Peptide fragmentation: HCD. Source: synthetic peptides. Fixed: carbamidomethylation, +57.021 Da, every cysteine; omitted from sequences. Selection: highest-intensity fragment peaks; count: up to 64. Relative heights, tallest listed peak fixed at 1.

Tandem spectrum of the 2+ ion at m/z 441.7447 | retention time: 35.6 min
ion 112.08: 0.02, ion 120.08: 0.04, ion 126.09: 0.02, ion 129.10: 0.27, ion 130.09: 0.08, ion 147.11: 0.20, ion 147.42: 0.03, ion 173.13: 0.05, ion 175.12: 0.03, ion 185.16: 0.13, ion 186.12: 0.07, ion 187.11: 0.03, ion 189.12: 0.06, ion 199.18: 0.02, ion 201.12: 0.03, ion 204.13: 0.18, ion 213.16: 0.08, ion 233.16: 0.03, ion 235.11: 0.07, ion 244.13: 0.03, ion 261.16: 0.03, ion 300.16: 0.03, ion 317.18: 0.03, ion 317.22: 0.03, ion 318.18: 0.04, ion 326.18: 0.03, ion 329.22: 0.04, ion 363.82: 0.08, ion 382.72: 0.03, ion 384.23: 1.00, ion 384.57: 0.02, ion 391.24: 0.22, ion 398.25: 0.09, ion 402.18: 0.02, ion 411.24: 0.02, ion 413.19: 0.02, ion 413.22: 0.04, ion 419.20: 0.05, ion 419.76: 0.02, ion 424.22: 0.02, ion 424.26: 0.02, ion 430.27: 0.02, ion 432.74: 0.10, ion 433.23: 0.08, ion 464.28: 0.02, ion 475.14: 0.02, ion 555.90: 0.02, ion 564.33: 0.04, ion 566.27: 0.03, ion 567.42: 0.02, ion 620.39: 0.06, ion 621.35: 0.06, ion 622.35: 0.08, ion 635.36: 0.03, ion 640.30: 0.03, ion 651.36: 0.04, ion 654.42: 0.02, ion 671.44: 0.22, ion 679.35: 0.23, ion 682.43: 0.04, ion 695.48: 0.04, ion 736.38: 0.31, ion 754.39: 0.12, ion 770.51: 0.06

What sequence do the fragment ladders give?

The neutral mass calculated from the precursor m/z 441.7447 and charge 2+ is 881.475 Da.

Take water plus a proton (19.018) as the start and read the y series from the C-terminus:
y1 147.11: +128.09 = K
y2 204.13: +57.02 = G
y3 317.22: +113.09 = L/I
y4 464.28: +147.06 = F
y5 620.39: +156.11 = R
Gap between the last y ion and the whole peptide (MH+): 262.09 = perhaps D + F, or M + M (order unknown)

b-ion series, N-terminus onward, starting at 1.007 (a proton):
b 419.20: +418.19 = a stretch of undetermined residues
b 566.27: +147.07 = F
b 679.35: +113.08 = L/I
b 736.38: +57.03 = G
What is left from the last b ion to MH+ less water: 128.09 = K

Putting the steps together: <gap 262.09>RFLGK. This is not a full sequence. Read L as L or I.

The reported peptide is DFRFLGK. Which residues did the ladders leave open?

The gap of 262.09 is DF, calculated 262.095.
The whole peptide comes to 881.476 Da, against 881.475 measured.

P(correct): 99%
Fragment annotation:
147.11 → y1
204.13 → y2
317.22 → y3
464.28 → y4
620.39 → y5
384.23 → y6++
419.20 → b3
566.27 → b4
679.35 → b5
736.38 → b6
129.10 → y1-H2O
130.09 → y1-NH3
186.12 → y2-H2O
187.11 → y2-NH3
402.18 → b3-NH3
235.11 → a2
651.36 → a5
432.74 → prec-H2O++
433.23 → prec-NH3++
233.16 → int FL-CO
261.16 → int FL
318.18 → int FLG
564.33 → int FRFL
120.08 → immonium F